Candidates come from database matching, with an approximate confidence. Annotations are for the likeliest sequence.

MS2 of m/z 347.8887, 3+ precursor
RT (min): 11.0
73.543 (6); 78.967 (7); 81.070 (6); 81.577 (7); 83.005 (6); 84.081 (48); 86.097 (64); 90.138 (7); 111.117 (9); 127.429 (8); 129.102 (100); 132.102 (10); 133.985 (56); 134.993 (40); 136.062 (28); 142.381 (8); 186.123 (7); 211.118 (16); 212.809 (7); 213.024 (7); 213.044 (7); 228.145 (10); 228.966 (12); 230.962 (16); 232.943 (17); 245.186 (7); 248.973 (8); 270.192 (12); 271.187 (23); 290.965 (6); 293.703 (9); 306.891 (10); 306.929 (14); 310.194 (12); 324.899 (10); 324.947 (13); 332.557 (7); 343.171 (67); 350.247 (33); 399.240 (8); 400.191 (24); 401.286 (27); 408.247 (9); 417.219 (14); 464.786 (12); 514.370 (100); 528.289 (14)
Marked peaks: y1 (132.102), y2 (245.186), y3 (401.286), y4 (514.370), y6++ (350.247), b2 (228.145), b3 (343.171), b4 (400.191), b5 (528.289), b7++ (399.240), b2-NH3 (211.118), internal GK (186.123), internal LR (270.192), K-NH3 immonium (84.081), L/I immonium (86.097)
Best match: ARDGKLRLL - confident, 99%
Mods: none
Formula: C45H84N16O12
Calculated monoisotopic mass: 1040.6455 Da
Precursor mass error: -1.1 ppm
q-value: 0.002
Protein: Protein fem-1 homolog C (FEM1C, Q96JP0)
Taxon: Homo sapiens
Measured neutral mass: 1040.644 Da

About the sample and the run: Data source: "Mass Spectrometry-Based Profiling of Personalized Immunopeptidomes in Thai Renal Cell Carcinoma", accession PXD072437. The sample originates from Homo sapiens. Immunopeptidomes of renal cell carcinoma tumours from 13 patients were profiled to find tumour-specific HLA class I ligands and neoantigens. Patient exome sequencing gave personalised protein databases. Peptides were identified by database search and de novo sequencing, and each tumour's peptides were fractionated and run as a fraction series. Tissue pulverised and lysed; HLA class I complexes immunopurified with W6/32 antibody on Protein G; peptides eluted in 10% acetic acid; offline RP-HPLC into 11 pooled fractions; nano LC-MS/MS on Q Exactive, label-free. Conditions of this sample: material: kidney tumour tissue; clinical group: renal cell carcinoma; extract: HLA class I immunopeptides (W6/32 immunoprecipitation); fraction: 3. Which protease was used? None; the peptides were measured undigested. Spectra from Q Exactive HF.